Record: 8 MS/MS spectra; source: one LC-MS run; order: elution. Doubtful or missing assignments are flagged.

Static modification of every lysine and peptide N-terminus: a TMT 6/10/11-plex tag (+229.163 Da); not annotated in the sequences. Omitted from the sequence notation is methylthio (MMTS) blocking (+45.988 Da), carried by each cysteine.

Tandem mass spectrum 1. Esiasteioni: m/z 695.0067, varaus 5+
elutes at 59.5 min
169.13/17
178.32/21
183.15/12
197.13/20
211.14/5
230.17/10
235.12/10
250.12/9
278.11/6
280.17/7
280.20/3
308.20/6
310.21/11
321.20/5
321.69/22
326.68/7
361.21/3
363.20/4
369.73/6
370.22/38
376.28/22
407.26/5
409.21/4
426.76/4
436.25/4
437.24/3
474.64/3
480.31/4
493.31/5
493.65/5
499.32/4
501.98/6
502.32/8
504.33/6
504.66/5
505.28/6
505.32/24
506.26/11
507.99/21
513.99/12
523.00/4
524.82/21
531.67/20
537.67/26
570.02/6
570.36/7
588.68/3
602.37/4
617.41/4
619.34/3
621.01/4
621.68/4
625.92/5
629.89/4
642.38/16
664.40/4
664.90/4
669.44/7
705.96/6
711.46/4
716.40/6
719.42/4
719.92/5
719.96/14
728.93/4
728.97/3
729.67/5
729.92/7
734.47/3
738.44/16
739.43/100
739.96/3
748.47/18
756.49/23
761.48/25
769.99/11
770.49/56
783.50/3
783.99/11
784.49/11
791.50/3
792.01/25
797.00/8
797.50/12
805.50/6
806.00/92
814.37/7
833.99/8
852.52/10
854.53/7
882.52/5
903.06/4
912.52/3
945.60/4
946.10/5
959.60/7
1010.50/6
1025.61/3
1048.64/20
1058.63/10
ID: SKRPIPISTTAPPIQS(+79.97)PLPVIPHQ(+0.98)K
Estimated confidence: 90%
Runners-up: none in contention
Modifications: phosphorylation on S16 and deamidation on Q24 | Calculated monoisotopic mass: 3470.0034 Da | Protein: LIM domain-binding protein 3 (Ldb3, Q9JKS4) | Order taken from the database: S1-I7, Q15-S16, P17-L18, P19-V20
Annotated peaks: y4 at 739.43; b11(2+) at 806.00; b10(2+) at 770.49; y4(2+) at 370.22; b11(3+) at 537.67; b10-H2O(2+) at 761.48; y2 at 505.32; y1 at 376.28; y3(2+) at 321.69; y7(2+) at 524.82; int PV at 197.13; y7 at 1048.64; int PV-CO at 169.13; y3 at 642.38; b9(2+) at 719.96; b10(3+) at 513.99; b11-H2O(2+)+i at 797.50; int PI-CO at 183.15; int LPV at 310.21; int PH at 235.12; cleaved tag at 230.17; y5 at 852.52; b11-H2O(2+) at 797.00; b12(3+)+i at 570.36; b12(2+) at 854.53; b14(2+) at 959.60; b8(2+) at 669.44; b12(3+) at 570.02; int PIP at 308.20; int PI at 211.14; b7(2+) at 625.92; int PLPV at 407.26; y5(2+) at 426.76; y10-H3PO4(2+) at 664.40; y10-H3PO4(2+)+i at 664.90; int PPIQ at 436.25; y9(2+) at 629.89; b13(3+) at 602.37; b13(2+) at 903.06; b9(3+) at 480.31; y14(3+) at 621.01; b7-NH3(2+) at 617.41

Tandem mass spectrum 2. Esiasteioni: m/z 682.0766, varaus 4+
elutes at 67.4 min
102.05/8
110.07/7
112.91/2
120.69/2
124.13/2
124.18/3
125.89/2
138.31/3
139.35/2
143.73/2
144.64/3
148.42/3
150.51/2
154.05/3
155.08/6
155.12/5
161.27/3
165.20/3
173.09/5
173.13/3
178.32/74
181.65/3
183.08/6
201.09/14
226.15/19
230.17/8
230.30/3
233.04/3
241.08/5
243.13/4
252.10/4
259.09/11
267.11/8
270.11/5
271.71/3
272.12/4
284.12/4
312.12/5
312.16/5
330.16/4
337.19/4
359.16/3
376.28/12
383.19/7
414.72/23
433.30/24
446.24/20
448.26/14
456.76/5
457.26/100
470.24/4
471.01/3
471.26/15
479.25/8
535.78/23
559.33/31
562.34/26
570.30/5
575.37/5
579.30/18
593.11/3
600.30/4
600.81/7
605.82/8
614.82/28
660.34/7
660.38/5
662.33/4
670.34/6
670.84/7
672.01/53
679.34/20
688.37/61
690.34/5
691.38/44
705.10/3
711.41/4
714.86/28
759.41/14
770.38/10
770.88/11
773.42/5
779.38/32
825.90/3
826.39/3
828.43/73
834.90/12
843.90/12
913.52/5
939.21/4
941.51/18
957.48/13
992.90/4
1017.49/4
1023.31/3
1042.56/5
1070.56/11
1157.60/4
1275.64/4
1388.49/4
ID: SELQ(+0.98)AS(+79.97)LEEAEASLEHEEGK
Estimated confidence: 90%
Runners-up: none in contention
Modifications: deamidation on Q4 and phosphorylation on S6 | Calculated monoisotopic mass: 2724.2785 Da | Protein: Myosin-4 (Myh4, Q5SX39) | Order taken from the database: S1-E2, S6-L7
Annotated peaks: y5 at 828.43; b4 at 688.37; y4 at 691.38; y12(2+) at 779.38; b3 at 559.33; y11(2+) at 714.86; y9(2+) at 614.82; y3 at 562.34; y2 at 433.30; y5(2+) at 414.72; y7(2+) at 535.78; y10(2+) at 679.34; b2 at 446.24; y8(2+) at 579.30; b7-H3PO4 at 941.51; b5 at 759.41; int Q(+0.98)A at 201.09; y6 at 957.48; y13(2+) at 843.90; y1 at 376.28; y13-H2O(2+) at 834.90; y12-H2O(2+)+i at 770.88; int EE at 259.09; y12-H2O(2+) at 770.38; y9-H2O(2+) at 605.82; immonium E at 102.05; y6(2+) at 479.25; int EH at 267.11; cleaved tag at 230.17; immonium H at 110.07; y10-H2O(2+)+i at 670.84; y10-H2O(2+) at 670.34; int SLE-H2O at 312.16; y8-H2O(2+) at 570.30; a4 at 660.38; int EE-H2O at 241.08; int Q(+0.98)A-CO at 173.09; y4-H2O(2+) at 337.19; int EL at 243.13; y8 at 1157.60; y6-H2O(2+) at 470.24; int SLE at 330.16; int AEA at 272.12; int AEAS at 359.16

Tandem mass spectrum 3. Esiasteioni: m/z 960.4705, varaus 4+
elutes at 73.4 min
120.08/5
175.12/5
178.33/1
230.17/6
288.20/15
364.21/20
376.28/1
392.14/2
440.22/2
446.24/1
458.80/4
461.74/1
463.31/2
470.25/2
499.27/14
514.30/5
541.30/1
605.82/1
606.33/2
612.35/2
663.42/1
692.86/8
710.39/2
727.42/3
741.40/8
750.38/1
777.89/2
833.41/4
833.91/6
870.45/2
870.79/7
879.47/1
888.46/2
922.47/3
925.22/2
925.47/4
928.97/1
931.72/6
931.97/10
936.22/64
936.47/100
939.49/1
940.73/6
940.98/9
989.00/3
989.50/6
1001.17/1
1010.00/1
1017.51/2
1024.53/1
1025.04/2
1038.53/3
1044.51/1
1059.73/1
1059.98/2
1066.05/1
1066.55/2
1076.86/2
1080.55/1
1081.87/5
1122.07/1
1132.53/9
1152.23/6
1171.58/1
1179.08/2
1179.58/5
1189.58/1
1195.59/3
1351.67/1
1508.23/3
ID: PGDLEFEDFSQVINRVPS(+79.97)DSSLGTPDGRPELR
Estimated confidence: 98%
Runners-up: none in contention
Modifications: phosphorylation on S18 | Calculated monoisotopic mass: 3837.8414 Da | Protein: Cdc42-interacting protein 4 (Trip10, Q8CJ53) | Order taken from the database: P1-D3, F9-R15, P17-S18, L22-T24, P25-D26, G27-R28, P29-E30
Annotated peaks: y6(2+) at 364.21; y2 at 288.20; b3 at 499.27; b8 at 1132.53; y13(2+) at 692.86; b5 at 741.40; cleaved tag at 230.17; b15(2+)+i at 989.50; y16-H3PO4(2+)+i at 833.91; immonium F at 120.08; b19-H3PO4(2+)+i at 1179.58; y1 at 175.12; y4 at 514.30; y16-H3PO4(2+) at 833.41; y6 at 727.42; b15(2+) at 989.00; y8-NH3 at 922.47; b16(2+) at 1038.53; b7 at 1017.51; b6 at 888.46; y8(2+) at 470.25; b19-H3PO4(2+) at 1179.08; y11(2+)+i at 606.33; int GRPE at 440.22; b4 at 612.35; b6-H2O at 870.45; int FED at 392.14; y6-NH3 at 710.39; y10-NH3 at 1080.55; y8 at 939.49; y11(2+) at 605.82; y8-NH3(2+) at 461.74; y14(2+) at 750.38

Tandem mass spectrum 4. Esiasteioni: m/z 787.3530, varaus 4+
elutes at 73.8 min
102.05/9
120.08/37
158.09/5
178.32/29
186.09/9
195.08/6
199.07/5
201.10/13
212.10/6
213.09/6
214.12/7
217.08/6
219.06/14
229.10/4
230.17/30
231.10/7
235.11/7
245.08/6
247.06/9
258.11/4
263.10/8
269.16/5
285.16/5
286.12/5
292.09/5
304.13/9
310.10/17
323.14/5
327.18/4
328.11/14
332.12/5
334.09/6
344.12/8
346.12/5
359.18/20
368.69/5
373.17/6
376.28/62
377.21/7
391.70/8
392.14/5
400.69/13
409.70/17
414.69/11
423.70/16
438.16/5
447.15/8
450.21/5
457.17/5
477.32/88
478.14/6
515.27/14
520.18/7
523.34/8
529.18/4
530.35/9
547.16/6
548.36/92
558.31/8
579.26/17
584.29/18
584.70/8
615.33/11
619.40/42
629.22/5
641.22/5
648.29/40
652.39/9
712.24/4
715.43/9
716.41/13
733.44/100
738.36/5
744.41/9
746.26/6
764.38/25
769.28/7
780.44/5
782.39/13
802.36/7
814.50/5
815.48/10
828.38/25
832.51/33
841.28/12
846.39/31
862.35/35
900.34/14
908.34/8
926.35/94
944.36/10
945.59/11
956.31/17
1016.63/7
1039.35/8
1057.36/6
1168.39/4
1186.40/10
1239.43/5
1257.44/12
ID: M(+15.99)SDS(+79.97)PTPCSGSSFEDTEALVNAATK at M+1
Estimated confidence: 98%
Runners-up: none in contention
Modifications: oxidation on M1 and phosphorylation on S4 | Calculated monoisotopic mass: 3144.3744 Da | Protein: Transforming acidic coiled-coil-containing protein 2 (Tacc2, Q9JJG0) | Order taken from the database: S2-D3, P5-T6, P7-E17
Annotated peaks: y5 at 733.44; b6-H2O at 926.35; y3 at 548.36; y2 at 477.32; y1 at 376.28; y4 at 619.40; b4-H3PO4 at 648.29; immonium F at 120.08; y6 at 832.51; b6-H3PO4 at 846.39; cleaved tag at 230.17; b3 at 579.26; int EDT-H2O at 328.11; b3-CH4SO at 515.27; int PC-CO at 219.06; y5-NH3 at 716.41; y7 at 945.59; y6-NH3 at 815.48; b6 at 944.36; immonium E at 102.05; y5-H2O at 715.43; y3-H2O at 530.35; int PC at 247.06; int NA at 186.09; int TE at 231.10; b1 at 377.21; int SF at 235.11; y8 at 1016.63; int VN at 214.12; b4 at 746.26; int PCS at 334.09; int PCSGS at 478.14; int ED at 245.08; int DT at 217.08; int TE-H2O at 213.09; int EDT at 346.12; int FED at 392.14; int DT-H2O at 199.07; int VNA at 285.16; y6-H2O at 814.50; int NA-CO at 158.09

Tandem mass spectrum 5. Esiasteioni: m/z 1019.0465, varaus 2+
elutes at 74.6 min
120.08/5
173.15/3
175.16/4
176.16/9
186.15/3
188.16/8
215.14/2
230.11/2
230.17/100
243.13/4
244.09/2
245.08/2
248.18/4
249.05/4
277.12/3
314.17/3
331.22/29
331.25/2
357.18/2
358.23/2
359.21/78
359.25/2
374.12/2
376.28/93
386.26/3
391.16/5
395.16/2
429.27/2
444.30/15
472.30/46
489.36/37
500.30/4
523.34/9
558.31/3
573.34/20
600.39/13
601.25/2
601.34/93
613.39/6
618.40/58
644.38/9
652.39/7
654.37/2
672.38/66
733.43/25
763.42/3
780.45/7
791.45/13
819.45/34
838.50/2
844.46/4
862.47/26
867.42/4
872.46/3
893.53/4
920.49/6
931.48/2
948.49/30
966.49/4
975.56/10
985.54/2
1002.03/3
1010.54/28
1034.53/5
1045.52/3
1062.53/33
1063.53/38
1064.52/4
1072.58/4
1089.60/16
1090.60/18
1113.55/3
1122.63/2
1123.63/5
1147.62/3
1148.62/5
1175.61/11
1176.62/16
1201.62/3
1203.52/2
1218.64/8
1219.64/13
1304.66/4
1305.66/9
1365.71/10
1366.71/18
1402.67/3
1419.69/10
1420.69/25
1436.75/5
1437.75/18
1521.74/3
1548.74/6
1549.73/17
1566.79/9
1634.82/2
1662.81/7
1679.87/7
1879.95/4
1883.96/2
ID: ELQ(+0.98)AFENIEDEIK
Estimated confidence: 99%
Runners-up: none in contention
Modifications: deamidation on Q3 | Calculated monoisotopic mass: 2036.0719 Da | Protein: Calsequestrin-1 (Casq1, O09165) | Order taken from the database: none
Annotated peaks: cleaved tag at 230.17; y1 at 376.28; b3 at 601.34; b1 at 359.21; b4 at 672.38; y3 at 618.40; b2 at 472.30; b7+i at 1063.53; y2 at 489.36; b5 at 819.45; b7 at 1062.53; b6 at 948.49; a1 at 331.22; precursor-NH3(2+) at 1010.54; y5 at 862.47; y4 at 733.43; a3 at 573.34; y7+i at 1090.60; y7 at 1089.60; a2 at 444.30; a5 at 791.45; y3-H2O at 600.39; b8 at 1175.61; y9 at 1365.71; y6 at 975.56; b10 at 1419.69; a4 at 644.38; y8 at 1218.64; a6 at 920.49; b11 at 1548.74; y10 at 1436.75; a7 at 1034.53; immonium F at 120.08; int FEN at 391.16; y5-H2O at 844.46; b9 at 1304.66; y7-NH3 at 1072.58; int LQ(+0.98) at 243.13; a8 at 1147.62; int FE at 277.12; y8-NH3 at 1201.62; int LQ(+0.98)A at 314.17; int EN at 244.09; int ED at 245.08; y1-NH3 at 359.25; b4-H2O at 654.37; int EDE at 374.12; int ENI at 357.18; int LQ(+0.98)-CO at 215.14

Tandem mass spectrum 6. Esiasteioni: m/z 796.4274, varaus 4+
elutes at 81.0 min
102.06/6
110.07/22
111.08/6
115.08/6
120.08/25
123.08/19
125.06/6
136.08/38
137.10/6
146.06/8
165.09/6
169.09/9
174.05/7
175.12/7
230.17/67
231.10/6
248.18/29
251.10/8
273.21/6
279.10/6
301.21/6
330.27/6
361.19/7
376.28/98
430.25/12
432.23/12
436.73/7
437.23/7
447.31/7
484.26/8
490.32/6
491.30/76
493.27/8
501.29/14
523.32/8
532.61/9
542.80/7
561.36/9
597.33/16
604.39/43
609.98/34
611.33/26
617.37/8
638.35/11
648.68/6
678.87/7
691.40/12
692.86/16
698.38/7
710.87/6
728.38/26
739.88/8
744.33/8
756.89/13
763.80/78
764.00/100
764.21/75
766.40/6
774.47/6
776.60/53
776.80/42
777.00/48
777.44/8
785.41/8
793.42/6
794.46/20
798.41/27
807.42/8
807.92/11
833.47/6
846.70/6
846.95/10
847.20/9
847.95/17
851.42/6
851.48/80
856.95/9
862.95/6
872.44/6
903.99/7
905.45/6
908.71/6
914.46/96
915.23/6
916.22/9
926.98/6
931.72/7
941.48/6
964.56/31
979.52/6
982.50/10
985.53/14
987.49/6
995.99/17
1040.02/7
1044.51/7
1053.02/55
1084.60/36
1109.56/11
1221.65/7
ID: AEAHFSLIHYAGTVDYNITGWLDK at M+3
Estimated confidence: 80%
Runners-up: AEAHFSLIHYAGTVDYN(+0.98)ITGWLDK at M+2, 10%
Protein: Myosin-2 (Myh2, G3UW82)
Annotated peaks for the first candidate: y1 at 376.28; y2 at 491.30; cleaved tag at 230.17; y3 at 604.39; immonium Y at 136.08; immonium F at 120.08; immonium H at 110.07; b7 at 985.53; b3 at 501.29; b2 at 430.25; b4 at 638.35; y13-H2O(2+) at 846.95; b7(2+) at 493.27; b7-H2O(2+) at 484.26; b5 at 785.41; b6(2+)+i at 437.23; b6(2+) at 436.73; a1 at 273.21; immonium E at 102.06; b6 at 872.44; b1 at 301.21

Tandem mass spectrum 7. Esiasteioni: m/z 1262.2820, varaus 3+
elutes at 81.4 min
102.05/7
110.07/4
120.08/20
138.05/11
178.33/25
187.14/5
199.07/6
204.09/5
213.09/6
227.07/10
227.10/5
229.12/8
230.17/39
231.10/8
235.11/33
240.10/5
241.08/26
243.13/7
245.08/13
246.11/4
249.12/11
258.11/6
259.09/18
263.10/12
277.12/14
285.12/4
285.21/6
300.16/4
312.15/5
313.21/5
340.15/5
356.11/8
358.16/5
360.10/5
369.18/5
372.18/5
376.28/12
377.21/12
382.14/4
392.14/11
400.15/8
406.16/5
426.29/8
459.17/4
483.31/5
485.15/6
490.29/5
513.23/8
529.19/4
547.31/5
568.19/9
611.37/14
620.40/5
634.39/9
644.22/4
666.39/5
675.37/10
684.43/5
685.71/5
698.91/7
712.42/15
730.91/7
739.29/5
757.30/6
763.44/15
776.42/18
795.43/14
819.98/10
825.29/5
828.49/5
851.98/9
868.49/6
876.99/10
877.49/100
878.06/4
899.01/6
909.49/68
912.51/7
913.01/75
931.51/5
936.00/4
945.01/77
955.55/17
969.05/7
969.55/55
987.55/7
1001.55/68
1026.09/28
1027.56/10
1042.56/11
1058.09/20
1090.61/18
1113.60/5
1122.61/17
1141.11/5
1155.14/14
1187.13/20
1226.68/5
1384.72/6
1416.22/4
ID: M(+15.99)LGQTPTKEELDAIIEEVDEDGSGTIDFEE
Estimated confidence: 99%
Runners-up: none in contention
Modifications: oxidation on M1 | Calculated monoisotopic mass: 3783.8178 Da | Protein: Troponin C, skeletal muscle (Tnnc2, P20801) | Specificity: one end was not made by the enzyme | Order taken from the database: P6-K8, V18-D21, G22-E30
Annotated peaks: b13(2+) at 945.01; b12(2+) at 909.49; b14(2+) at 1001.55; cleaved tag at 230.17; immonium F at 120.08; b15(2+) at 1058.09; b17(2+) at 1187.13; b5 at 776.42; y2-H2O at 259.09; b16(2+) at 1122.61; b5-CH4SO at 712.42; b4-CH4SO at 611.37; b10(2+) at 795.43; b1 at 377.21; int DFE at 392.14; b4 at 675.37; b11(2+) at 851.98; b2-CH4SO at 426.29; b9(2+) at 730.91; immonium E at 102.05; int DED at 360.10; b3-CH4SO at 483.31; b2 at 490.29; b16-H2O(2+) at 1113.60; b3 at 547.31; int EEL at 372.18; int ELD at 358.16; y3-H2O at 406.16; int ELD-H2O at 340.15; b8(2+) at 666.39; int VDED at 459.17; int SGT at 246.11; b13-H2O(2+) at 936.00; b21(2+) at 1416.22; int TPT at 300.16

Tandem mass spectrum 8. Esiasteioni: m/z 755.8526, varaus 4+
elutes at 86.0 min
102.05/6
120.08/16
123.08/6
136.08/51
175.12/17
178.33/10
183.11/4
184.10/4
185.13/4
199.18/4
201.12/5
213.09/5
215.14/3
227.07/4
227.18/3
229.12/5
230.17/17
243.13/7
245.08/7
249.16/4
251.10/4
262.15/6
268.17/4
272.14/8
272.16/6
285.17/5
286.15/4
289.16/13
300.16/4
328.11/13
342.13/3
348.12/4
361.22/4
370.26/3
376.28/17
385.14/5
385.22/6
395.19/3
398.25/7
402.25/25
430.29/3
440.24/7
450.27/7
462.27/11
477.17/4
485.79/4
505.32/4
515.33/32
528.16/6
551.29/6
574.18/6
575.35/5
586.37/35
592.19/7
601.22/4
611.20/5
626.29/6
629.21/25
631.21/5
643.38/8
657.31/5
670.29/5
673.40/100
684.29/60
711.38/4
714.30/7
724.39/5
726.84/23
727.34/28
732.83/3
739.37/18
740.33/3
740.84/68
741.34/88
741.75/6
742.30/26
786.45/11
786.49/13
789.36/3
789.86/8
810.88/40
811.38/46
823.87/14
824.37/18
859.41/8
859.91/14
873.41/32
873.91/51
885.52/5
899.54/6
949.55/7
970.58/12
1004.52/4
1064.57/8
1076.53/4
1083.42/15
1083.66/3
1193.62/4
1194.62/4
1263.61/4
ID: CCTLPEDQRLPCVEDYLSAILNR at M+2
Estimated confidence: 99%
Runners-up: none in contention
Modifications: only the fixed ones | Calculated monoisotopic mass: 3017.3814 Da | Protein: Albumin (Alb, P07724) | Order taken from the database: C1-C2, P5-D7, Q8-R9, C12-V13
Annotated peaks: y6 at 673.40; b10(2+)+i at 741.34; b10(2+) at 740.84; b9(2+) at 684.29; immonium Y at 136.08; y5 at 586.37; y4 at 515.33; b4 at 742.30; y3 at 402.25; b3 at 629.21; int PEDQRL at 739.37; y1 at 175.12; cleaved tag at 230.17; b7 at 1083.42; y7 at 786.49; y2 at 289.16; y2-NH3 at 272.14; b11(2+)+i at 789.86; y9 at 1064.57; int ED at 245.08; a4 at 714.30; int QRL at 398.25; y8 at 949.55; int PEDQR at 626.29; immonium E at 102.05; b2 at 528.16; y3-NH3 at 385.22; int LSA at 272.16; int VE at 229.12; b3-H2O at 611.20; int QR at 285.17; int LS at 201.12; int AI at 185.13; a3 at 601.22; int IL-CO at 199.18; y10+i at 1194.62; int LS-H2O at 183.11; y10 at 1193.62; int ED-H2O at 227.07; int TL at 215.14; int IL at 227.18; int PED at 342.13; b11(2+) at 789.36

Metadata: The sample under study is from Mus musculus. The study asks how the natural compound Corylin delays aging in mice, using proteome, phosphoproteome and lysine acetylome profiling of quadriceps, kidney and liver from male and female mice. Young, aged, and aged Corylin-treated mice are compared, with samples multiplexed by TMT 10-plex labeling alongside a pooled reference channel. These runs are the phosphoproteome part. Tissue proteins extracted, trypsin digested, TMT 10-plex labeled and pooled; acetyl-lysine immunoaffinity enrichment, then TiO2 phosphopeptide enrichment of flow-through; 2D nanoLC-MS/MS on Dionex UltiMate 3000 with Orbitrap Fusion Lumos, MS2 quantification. The peptides come from proteins digested with trypsin. For these measurements the instrument was Orbitrap Fusion Lumos.